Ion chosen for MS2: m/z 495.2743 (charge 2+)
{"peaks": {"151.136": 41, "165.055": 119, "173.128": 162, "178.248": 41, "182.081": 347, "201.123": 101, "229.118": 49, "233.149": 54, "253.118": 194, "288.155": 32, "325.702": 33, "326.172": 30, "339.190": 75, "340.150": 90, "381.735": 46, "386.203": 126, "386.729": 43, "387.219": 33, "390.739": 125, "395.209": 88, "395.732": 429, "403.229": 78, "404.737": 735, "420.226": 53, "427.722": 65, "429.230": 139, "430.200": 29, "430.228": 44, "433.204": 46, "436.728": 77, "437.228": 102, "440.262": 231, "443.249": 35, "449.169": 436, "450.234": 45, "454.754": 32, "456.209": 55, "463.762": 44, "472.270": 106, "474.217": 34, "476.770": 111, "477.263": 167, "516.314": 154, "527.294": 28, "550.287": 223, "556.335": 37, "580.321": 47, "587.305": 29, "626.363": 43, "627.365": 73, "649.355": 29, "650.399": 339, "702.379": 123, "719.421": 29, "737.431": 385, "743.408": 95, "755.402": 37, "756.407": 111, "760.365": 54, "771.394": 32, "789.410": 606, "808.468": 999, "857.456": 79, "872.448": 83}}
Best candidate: SPRVPLSAY [secure]
Molecular formula: C45H72N12O13
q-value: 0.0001
Protein's organism: Homo sapiens
Observed mass: 988.534 Da
Residues the ladder does not order: S1-P2, P5-L6
Peaks accounted for:
y1 182.081
y2 253.118
b6++ 325.702
y3 340.150
b8-H2O++ 395.732
y7++ 403.229
b8++ 404.737
b4 440.262
y8-NH3++ 443.249
y5 550.287
y6 649.355
b6 650.399
b7-H2O 719.421
b7 737.431
b8 808.468
Further peaks fit a co-eluting peptide: SLSGELREV/2 at m/z 495.27, with b2 201.123, b3 288.155, b5 474.217, y4 516.314, b6 587.305, y6 702.379, b7 743.408, y7 789.410, b8 872.448

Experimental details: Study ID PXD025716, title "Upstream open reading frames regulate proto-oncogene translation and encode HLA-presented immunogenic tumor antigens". This one is from Homo sapiens. The sample: material: CD34-enriched hematopoietic progenitor cells from mobilized blood; clinical group: benign (no hematological malignancy); extract: HLA class I peptides (W6/32 immunoaffinity); method: nano-LC-MS/MS, Orbitrap Fusion Lumos, CID, positive. Protease digestion: not performed. The fragments were produced by CID.